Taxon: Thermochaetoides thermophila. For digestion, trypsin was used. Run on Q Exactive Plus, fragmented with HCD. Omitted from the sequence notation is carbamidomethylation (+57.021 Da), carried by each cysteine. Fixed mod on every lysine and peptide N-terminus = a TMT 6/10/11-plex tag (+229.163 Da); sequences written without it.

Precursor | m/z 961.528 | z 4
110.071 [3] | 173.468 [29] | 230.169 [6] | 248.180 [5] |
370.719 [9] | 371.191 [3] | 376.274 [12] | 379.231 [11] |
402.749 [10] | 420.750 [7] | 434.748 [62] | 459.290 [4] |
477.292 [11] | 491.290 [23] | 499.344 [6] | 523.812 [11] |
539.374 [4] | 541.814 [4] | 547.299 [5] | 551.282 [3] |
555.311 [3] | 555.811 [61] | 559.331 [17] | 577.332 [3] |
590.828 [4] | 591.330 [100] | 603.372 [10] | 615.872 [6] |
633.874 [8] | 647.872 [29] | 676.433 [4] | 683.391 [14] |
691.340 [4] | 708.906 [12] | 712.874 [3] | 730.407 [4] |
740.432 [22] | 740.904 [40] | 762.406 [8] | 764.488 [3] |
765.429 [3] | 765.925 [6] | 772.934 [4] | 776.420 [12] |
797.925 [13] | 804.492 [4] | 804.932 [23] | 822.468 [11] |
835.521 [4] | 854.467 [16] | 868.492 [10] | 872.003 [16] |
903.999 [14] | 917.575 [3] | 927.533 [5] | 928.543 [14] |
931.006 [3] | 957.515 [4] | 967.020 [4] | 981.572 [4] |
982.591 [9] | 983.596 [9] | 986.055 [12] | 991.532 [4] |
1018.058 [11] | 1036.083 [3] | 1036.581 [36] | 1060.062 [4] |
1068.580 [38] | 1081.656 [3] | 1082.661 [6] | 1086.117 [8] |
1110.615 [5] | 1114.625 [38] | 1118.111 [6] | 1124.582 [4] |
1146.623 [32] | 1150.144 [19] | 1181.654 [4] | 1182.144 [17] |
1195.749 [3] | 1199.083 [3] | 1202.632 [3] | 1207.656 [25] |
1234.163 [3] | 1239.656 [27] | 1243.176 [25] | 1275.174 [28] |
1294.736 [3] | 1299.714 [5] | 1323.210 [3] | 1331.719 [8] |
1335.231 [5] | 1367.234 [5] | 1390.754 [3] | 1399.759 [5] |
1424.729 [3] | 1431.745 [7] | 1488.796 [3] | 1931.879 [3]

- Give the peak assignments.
  376.27  y1
765.43  y4
991.53  y6
1424.73  y9
712.87  y9++
762.41  y10++
797.93  y11++
904.00  y13++
1018.06  y15++
1118.11  y17++
1146.62  y18++
1182.14  y19++
1239.66  y20++
1275.17  y21++
1331.72  y22++
1367.23  y23++
1431.75  y24++
603.37  b3
740.43  b4
370.72  b4++
868.49  b5
434.75  b5++
981.57  b6
491.29  b6++
1110.62  b7
555.81  b7++
1181.65  b8
591.33  b8++
1294.74  b9
647.87  b9++
683.39  b10++
740.90  b11++
776.42  b12++
804.93  b13++
854.47  b14++
1068.58  b18++
927.53  y6-CH4SO
730.41  y10-CH4SO++
765.93  y11-CH4SO++
872.00  y13-CH4SO++
986.06  y15-CH4SO++
1086.12  y17-CH4SO++
1114.63  y18-CH4SO++
1150.14  y19-CH4SO++
1207.66  y20-CH4SO++
1243.18  y21-CH4SO++
1299.71  y22-CH4SO++
1323.21  y22-NH3++
1335.23  y23-CH4SO++
1399.76  y24-CH4SO++
539.37  b3-CH4SO
676.43  b4-CH4SO
804.49  b5-CH4SO
917.58  b6-CH4SO
547.30  b7-NH3++
1060.06  b18-NH3++
371.19  internal-QIE
110.07  imm. H
230.17  tag ion

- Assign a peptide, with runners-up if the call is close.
  M[Oxidation]ILHQIEALADAGVTDIVLAVNYRPEIM[Oxidation]EK, firm